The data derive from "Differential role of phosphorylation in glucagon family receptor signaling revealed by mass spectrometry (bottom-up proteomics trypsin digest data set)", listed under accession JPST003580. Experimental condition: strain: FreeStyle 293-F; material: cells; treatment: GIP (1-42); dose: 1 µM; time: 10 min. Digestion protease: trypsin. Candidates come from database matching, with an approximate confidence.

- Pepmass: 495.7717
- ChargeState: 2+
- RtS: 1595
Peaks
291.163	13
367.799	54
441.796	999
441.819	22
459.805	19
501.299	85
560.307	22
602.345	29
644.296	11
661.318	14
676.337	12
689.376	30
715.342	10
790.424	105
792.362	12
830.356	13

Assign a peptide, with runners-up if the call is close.
1. SITSTPLSGK (near certain, 99%)

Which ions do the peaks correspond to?
291.16 y3, 501.30 y5, 602.35 y6, 689.38 y7, 790.42 y8

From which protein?
Ankycorbin (RAI14, Q9P0K7), residues 293 to 302.

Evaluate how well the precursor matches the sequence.
Error in ppm: -10.6 (calculated m/z 495.7769).

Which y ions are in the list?
y3, y5, y6, y7 and y8.

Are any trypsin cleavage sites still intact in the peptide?
There are none.